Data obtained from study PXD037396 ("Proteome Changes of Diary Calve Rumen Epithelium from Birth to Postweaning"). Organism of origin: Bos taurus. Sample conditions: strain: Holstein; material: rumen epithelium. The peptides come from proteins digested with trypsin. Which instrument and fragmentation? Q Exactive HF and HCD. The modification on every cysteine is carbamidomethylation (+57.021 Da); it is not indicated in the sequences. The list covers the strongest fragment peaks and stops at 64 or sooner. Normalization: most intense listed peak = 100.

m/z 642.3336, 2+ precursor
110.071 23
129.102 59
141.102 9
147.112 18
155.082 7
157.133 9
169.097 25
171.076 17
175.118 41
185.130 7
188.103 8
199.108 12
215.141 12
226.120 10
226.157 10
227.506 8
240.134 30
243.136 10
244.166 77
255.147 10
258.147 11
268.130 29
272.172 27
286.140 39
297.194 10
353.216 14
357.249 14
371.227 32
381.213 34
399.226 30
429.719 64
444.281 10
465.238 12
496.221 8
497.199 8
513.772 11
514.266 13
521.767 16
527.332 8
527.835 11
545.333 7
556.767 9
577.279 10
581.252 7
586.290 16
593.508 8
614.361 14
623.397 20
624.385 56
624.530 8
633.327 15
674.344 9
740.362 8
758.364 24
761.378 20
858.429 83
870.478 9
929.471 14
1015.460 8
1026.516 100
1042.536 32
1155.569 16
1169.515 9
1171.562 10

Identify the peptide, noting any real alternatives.
KEPAPSGAELER, confident

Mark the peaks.
m/z 1026.516: y10
m/z 858.429: y8
m/z 429.719: y8^2+
m/z 175.118: y1
m/z 240.134: b2-H2O
m/z 761.378: y7
m/z 1155.569: y11
m/z 633.327: prec-H2O^2+
m/z 929.471: y9
m/z 465.238: y9^2+
m/z 258.147: b2
m/z 513.772: y10^2+
m/z 674.344: y6

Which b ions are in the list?
b2.